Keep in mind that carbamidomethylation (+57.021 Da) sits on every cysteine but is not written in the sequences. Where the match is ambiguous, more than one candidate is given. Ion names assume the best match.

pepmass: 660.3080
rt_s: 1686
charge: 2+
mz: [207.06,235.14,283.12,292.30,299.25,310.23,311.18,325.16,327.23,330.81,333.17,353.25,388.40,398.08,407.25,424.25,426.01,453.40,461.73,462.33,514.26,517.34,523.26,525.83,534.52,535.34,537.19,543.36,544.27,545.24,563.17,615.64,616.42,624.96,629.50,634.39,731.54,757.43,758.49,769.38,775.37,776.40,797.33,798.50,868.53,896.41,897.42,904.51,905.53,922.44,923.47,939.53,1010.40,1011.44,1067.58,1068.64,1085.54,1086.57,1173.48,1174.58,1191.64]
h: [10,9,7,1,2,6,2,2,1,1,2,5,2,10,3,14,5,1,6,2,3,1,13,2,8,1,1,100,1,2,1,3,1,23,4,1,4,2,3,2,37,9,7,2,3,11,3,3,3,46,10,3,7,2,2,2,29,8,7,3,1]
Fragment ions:
- 310.23: y2 +YK
- 424.25: y3 +N
- 523.26: y4 +V
- 775.37: y6 +DH
- 388.40: y6++
- 922.44: y7 +F
- 461.73: y7++
- 1085.54: y8 +Y
- 543.36: y8++
- 624.96: y9++ +Y
- 235.14: b2 +AY
- 398.08: b3 +Y
- 545.24: b4 +F
- 797.33: b6 +DH
- 896.41: b7 +V
- 1010.40: b8 +N
- 1173.48: b9 +Y
- 407.25: y3-NH3
- 757.43: y6-H2O
- 904.51: y7-H2O
- 1067.58: y8-H2O
- 534.52: y8-H2O++
- 207.06: a2
- 769.38: a6
- 776.40: y6 13C
- 798.50: b6 13C
- 897.42: b7 13C
- 923.47: y7 13C
- 1011.44: b8 13C
- 1086.57: y8 13C
- 1174.58: b9 13C
Peptide matches:
1. AYYFDHVNYK (99%)
PTMs: none
Calculated monoisotopic mass: 1318.5982 Da
Precursor error: +2.4 ppm
Matched intensity: 85%
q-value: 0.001
Protein: Lipoprotein (MXAN_1689, Q1DBN2)
Location: 141-150
Precursor neutral mass: 1318.601 Da
Order not fixed by the main ion series: D5-H6

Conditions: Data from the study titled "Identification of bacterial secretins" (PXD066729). Cell envelopes isolated by mechanical breakage and differential centrifugation, Triton X-100 autolysis, ultracentrifugation, CsCl and sucrose gradients; nozzle-enriched fractions or SDS-PAGE bands trypsin-digested; label-free LC-MS/MS on Orbitrap Elite. Sample conditions: organism: Microcoleus autumnalis (Phormidium autumnale); material: cell envelope. The proteins underwent trypsin digestion. MS instrument: LTQ Orbitrap Elite | fragmentation: CID. MS2 resolution: low (0.5 m/z tolerance).